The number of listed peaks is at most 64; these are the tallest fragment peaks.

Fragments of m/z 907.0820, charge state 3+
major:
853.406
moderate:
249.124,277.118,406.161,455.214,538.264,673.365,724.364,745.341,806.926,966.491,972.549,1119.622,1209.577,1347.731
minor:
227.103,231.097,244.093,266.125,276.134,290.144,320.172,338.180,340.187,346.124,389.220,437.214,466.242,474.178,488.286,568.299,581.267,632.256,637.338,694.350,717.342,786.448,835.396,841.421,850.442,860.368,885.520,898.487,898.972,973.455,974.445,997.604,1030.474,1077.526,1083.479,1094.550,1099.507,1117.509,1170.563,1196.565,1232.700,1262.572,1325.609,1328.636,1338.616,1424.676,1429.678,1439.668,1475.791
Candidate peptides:
- FEEPEIDLGSYTEDQIESVTFDR [99%]
Elemental formula: C119H175N27O46 | Calculated mass: 2718.2185 Da | Bonds covered: 19 of 22 | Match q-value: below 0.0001 | Species: Photorhabdus laumondii | Observed mass: 2718.224 Da | Order taken from the database: F1-E2, P4-E5, D22-R23
Fragment matches: int. EP 227.103, int. TE 231.097, int. DQ 244.093, a2 249.124, b2 277.118, y2 290.144, int. PEI 340.187, int. TED 346.124, b3 406.161, y3 437.214, int. PEID 455.214, int. TEDQ 474.178, y4 538.264, int. PEIDL 568.299, b5 632.256, y5 637.338, a6 717.342, y6 724.364, b6 745.341, y7-H2O 835.396, y7 853.406, b7 860.368, y8 966.491, b8 973.455, b8 13C 974.445, b9 1030.474, y9-NH3 1077.526, y9 1094.550, b10 1117.509, y10 1209.577, y11 1338.616, y12 1439.668
Probably mixed in: FGALVELNC(cam)ETDFVAK, 2+, precursor 906.95. Ions: b3 276.134, b4 389.220, b5 488.286, y9 1083.479, y10 1196.565, y11 1325.609, y12 1424.676

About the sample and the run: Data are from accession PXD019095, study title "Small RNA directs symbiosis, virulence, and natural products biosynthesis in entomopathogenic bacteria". Organism: Photorhabdus laumondii. The peptides come from proteins digested with trypsin. Source instrument: Q Exactive.